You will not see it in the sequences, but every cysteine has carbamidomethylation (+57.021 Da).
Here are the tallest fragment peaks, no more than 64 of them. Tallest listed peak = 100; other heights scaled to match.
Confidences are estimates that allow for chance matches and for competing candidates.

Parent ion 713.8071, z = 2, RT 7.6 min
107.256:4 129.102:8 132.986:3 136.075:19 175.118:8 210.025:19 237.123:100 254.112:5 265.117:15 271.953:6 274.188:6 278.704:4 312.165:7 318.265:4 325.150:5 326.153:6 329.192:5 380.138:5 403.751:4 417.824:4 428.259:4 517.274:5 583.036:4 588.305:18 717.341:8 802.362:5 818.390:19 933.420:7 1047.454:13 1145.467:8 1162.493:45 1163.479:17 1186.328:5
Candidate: TYDNDTEANEVR
Match confidence: confident, 99%
Mods: none; Theoretical neutral mass: 1425.6008 Da; Precursor error: -0.8 ppm; Share of listed intensity explained: 70%; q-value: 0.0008; Protein: RNase P protein subunit (drpp25, Q54U04); Position in protein: 10-21; Precursor neutral mass: 1425.600 Da; Stretches of unproven order: T1-Y2, N9-E10
Ions assigned: 175.118 -> y1; 274.188 -> y2; 517.274 -> y4; 588.305 -> y5; 717.341 -> y6; 818.390 -> y7; 933.420 -> y8; 1047.454 -> y9; 1162.493 -> y10; 265.117 -> b2; 380.138 -> b3; 1145.467 -> y10-NH3; 237.123 -> a2; 136.075 -> Y immonium

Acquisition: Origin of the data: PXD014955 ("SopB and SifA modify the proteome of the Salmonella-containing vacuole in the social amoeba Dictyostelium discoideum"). Organisms in this study: Dictyostelium discoideum and Salmonella enterica subsp. enterica serovar Typhimurium str. 14028S. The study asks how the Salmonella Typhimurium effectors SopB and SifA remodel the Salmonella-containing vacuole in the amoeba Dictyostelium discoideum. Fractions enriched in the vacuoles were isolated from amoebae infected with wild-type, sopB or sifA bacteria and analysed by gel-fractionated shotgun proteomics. Recorded for this sample: fraction: gel slice 5. The peptides result from digestion with trypsin. Instrument used: Q Exactive. Fragmentation used: HCD.